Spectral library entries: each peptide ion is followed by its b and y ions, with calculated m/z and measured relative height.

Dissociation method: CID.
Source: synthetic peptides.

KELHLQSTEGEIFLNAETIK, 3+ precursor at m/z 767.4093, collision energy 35
(260.1969,10) y2
(361.2445,80) y3
(371.2289,20) b3
(375.2189,30) b6(2+)
(394.7292,10) y7(2+)
(418.7349,10) b7(2+)
(468.2635,40) y8(2+)
(469.2587,20) b8(2+)
(490.2871,90) y4
(508.2878,60) b4
(524.8055,80) y9(2+)
(533.7800,70) b9(2+)
(561.3243,90) y5
(562.2908,90) b10(2+)
(589.3268,40) y10(2+)
(617.8375,100) y11(2+)
(621.3719,80) b5
(626.8120,569) b11(2+)
(675.3672,470) y6
(682.3588,60) y12(2+)
(683.3541,999) b12(2+)
(732.8827,60) y13(2+)
(749.4304,819) b6
(756.8883,360) b13(2+)
(776.3987,10) y14(2+)
(788.4512,400) y7
(813.4303,549) b14(2+)
(836.4625,30) b7
(840.4280,40) y15(2+)
(870.4518,130) b15(2+)
(896.9700,50) y16(2+)
(905.9703,200) b16(2+)
(935.5197,609) y8
(937.5101,120) b8
(965.4995,40) y17(2+)
(970.4916,210) b17(2+)
(1021.0154,70) b18(2+)
(1022.0415,120) y18(2+)
(1048.6038,140) y9
(1066.5527,50) b9
(1077.5575,200) b19(2+)
(1086.5627,40) y19(2+)
(1123.5742,30) b10
(1177.6464,30) y10
(1234.6677,50) y11
(1252.6168,60) b11
(1365.7009,30) b12

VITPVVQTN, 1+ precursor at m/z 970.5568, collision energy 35
(362.1670,40) y3
(461.2354,70) y4
(510.3286,80) b5
(609.3970,280) b6
(657.3566,999) y6
(737.4556,290) b7
(758.4043,460) y7
(838.5033,250) b8

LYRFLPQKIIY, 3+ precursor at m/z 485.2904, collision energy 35
(277.1547,40) b2
(295.1652,40) y2
(347.2078,290) b5(2+)
(381.2314,999) y6(2+)
(395.7342,80) b6(2+)
(408.2493,40) y3
(433.2558,60) b3
(459.7634,60) b7(2+)
(523.8109,20) b8(2+)
(536.3442,50) y4
(580.3242,260) b4
(589.3582,80) y9(2+)
(664.4028,60) y5
(670.8899,130) y10(2+)
(693.4083,390) b5
(761.4556,390) y6

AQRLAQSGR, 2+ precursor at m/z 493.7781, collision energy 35
(175.1190,50) y1
(200.1030,40) b2
(232.1404,10) y2
(319.1725,40) y3
(334.6956,10) b6(2+)
(356.2041,80) b3
(394.2303,50) y7(2+)
(447.2310,999) y4
(458.2596,40) y8(2+)
(469.2881,70) b4
(518.2681,160) y5
(540.3253,50) b5
(631.3522,190) y6
(668.3839,90) b6
(755.4158,30) b7
(812.4373,90) b8

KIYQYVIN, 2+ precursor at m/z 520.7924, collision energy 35
(242.1863,80) b2
(246.1448,250) y2
(345.2133,70) y3
(398.2236,100) b6(2+)
(405.2496,60) b3
(454.7657,230) b7(2+)
(508.2766,170) y4
(533.3082,100) b4
(636.3351,90) y5
(696.3715,120) b5
(795.4399,500) b6
(799.3985,330) y6
(908.5240,999) b7
(912.4825,210) y7

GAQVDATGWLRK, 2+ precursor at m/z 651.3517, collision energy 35
(257.1244,250) b3
(303.2139,80) y2
(356.1928,110) b4
(416.2980,210) y3
(471.2198,140) b5
(473.7589,60) y8(2+)
(523.2931,150) y9(2+)
(542.2569,70) b6
(578.2989,509) b11(2+)
(587.3224,360) y10(2+)
(602.3773,140) y4
(622.8409,100) y11(2+)
(643.3046,120) b7
(659.3987,420) y5
(700.3260,30) b8
(760.4464,480) y6
(831.4835,929) y7
(886.4053,40) b9
(946.5105,999) y8
(999.4894,40) b10
(1045.5789,400) y9
(1155.5906,130) b11
(1173.6375,100) y10

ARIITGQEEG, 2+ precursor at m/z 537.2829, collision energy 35
(205.0819,30) y2
(228.1455,30) b2
(334.1245,60) y3
(341.2296,30) b3
(370.7243,20) b7(2+)
(435.2456,130) b8(2+)
(454.3136,420) b4
(462.1831,80) y4
(499.7669,999) b9(2+)
(501.7644,60) y9(2+)
(519.2045,300) y5
(555.3613,220) b5
(612.3828,40) b6
(620.2522,280) y6
(733.3363,140) y7
(740.4413,250) b7
(846.4203,80) y8
(869.4839,280) b8

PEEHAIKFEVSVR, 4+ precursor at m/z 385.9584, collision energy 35
(175.1190,90) y1
(181.1133,30) y3(2+)
(227.1026,50) b2
(230.6475,30) y4(2+)
(247.1057,360) b4(2+)
(269.1450,30) b7(3+)
(274.1874,110) y2
(282.6243,110) b5(2+)
(318.1678,20) b8(3+)
(326.5308,10) y8(3+)
(339.1663,20) b6(2+)
(350.2098,110) y9(3+)
(356.1452,50) b3
(361.2194,999) y3
(368.7030,90) y6(2+)
(394.2047,80) b10(3+)
(395.8961,90) y10(3+)
(403.2138,40) b7(2+)
(423.2154,30) b11(3+)
(432.7505,519) y7(2+)
(438.9103,100) y11(3+)
(456.2382,20) b12(3+)
(460.2878,320) y4
(476.7480,170) b8(2+)
(481.9245,290) y12(3+)
(489.2926,180) y8(2+)
(493.2041,220) b4
(524.8111,470) y9(2+)
(541.2693,160) b9(2+)
(564.2413,50) b5
(589.3304,130) y5
(590.8035,50) b10(2+)
(593.3406,20) y10(2+)
(634.3195,20) b11(2+)
(677.3253,90) b6
(736.3988,110) y6
(864.4938,20) y7